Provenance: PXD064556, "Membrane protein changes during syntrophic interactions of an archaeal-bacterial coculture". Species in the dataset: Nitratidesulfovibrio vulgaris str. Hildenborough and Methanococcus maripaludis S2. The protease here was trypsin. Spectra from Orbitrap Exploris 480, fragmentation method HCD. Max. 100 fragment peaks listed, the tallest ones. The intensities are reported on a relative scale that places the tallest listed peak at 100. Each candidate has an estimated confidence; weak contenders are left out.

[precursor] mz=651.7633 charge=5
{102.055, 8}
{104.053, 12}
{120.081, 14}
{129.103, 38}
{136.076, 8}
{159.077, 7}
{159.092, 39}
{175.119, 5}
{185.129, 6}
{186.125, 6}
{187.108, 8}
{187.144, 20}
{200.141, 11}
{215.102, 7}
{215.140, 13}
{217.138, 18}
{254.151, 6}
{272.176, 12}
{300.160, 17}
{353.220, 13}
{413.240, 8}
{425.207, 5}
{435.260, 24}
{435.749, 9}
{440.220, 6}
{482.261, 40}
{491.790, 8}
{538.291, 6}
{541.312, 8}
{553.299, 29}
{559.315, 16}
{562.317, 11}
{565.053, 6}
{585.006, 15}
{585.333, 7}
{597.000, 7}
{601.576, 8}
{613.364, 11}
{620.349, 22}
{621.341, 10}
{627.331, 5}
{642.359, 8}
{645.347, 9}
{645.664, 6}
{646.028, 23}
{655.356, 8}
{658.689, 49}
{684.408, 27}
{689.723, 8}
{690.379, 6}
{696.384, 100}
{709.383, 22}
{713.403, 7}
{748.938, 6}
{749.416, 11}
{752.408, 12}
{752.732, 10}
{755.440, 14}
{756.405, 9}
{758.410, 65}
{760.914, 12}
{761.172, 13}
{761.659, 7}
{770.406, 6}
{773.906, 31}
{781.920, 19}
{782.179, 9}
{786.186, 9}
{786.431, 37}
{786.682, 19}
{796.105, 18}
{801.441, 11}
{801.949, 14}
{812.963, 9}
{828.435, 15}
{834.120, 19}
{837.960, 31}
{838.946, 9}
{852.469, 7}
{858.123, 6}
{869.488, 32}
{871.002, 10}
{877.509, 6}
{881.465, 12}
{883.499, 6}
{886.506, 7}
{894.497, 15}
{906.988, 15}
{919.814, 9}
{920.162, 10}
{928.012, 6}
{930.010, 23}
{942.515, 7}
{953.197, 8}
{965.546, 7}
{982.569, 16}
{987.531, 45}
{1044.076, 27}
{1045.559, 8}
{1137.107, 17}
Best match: LTGKVNAANLWLDALKEQGDRLINADLFR (0.99)
Chemical formula: C145H236N42O43 | Monoisotopic mass: 3253.7571 Da | Error: +7.0 ppm | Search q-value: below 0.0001 | Protein match: HD domain/sensory box protein (DVU_1020, Q72DA9) | Location: 68-96 | Protein's organism: Nitratidesulfovibrio vulgaris | Neutral mass: 3253.780 Da
Matched peaks:
ion	m/z
E immonium	102.055
F immonium	120.081
TG internal	159.077
W immonium	159.092
y1	175.119
AL internal	185.129
GK internal	186.125
a2	187.144
b2	215.140
b3-H2O	254.151
LDAL internal	413.240
b10(2+)	491.790
b6	613.364
y16(3+)	620.349
y5	621.341
y11(2+)	645.347
y17(3+)	658.689
b7	684.408
b13-NH3(2+)	690.379
y18(3+)	696.384
y12(2+)	709.383
b8	755.440
y19(3+)	758.410
y13(2+)	773.906
y20(3+)	796.105
y21(3+)	834.120
y14(2+)	837.960
b9-NH3	852.469
b9	869.488
y23(3+)	881.465
y15(2+)	894.497
y16(2+)	930.010
b10-NH3	965.546
b10	982.569
y17(2+)	987.531
y18(2+)	1044.076
y19(2+)	1137.107